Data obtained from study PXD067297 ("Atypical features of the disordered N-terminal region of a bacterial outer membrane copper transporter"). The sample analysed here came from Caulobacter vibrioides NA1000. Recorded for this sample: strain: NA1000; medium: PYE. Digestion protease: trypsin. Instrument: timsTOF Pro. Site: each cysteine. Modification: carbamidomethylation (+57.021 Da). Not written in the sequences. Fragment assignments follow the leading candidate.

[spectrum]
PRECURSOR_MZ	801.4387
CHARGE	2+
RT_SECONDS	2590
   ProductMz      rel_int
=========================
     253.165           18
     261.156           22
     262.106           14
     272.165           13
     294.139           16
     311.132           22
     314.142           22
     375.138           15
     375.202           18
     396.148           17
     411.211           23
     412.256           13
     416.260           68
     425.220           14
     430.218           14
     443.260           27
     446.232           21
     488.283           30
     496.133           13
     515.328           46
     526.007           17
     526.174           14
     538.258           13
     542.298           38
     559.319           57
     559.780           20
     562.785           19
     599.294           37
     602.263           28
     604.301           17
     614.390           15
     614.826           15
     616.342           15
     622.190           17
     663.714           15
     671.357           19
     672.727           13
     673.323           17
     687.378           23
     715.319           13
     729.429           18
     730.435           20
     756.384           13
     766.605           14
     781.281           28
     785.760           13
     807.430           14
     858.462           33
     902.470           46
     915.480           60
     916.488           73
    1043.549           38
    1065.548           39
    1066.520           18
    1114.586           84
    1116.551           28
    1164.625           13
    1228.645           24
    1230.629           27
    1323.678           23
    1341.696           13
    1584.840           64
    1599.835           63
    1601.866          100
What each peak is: 1601.866 [precursor] | 1114.586 [y11] | 416.260 [y4] | 915.480 [y9] | 559.319 [b5] | 515.328 [y5] | 542.298 [b5-NH3] | 1043.549 [y10] | 858.462 [y8] | 488.283 [b4] | 1228.645 [y12] | 1323.678 [y13-H2O] | 687.378 [b6] | 261.156 [b2] | 314.142 [internal-NAQ] | 671.357 [y13^2] | 729.429 [y7] | 614.390 [y6] | 614.826 [y12^2] | 412.256 [internal-LINA] | 1341.696 [y13]
Shortlist:
* FLINAQGEDVVAGIR [0.99]
PTMs: none | Cleavages seen: 10 of 14 | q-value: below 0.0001 | Protein's organism: Caulobacter vibrioides | Specificity: one end was not made by the enzyme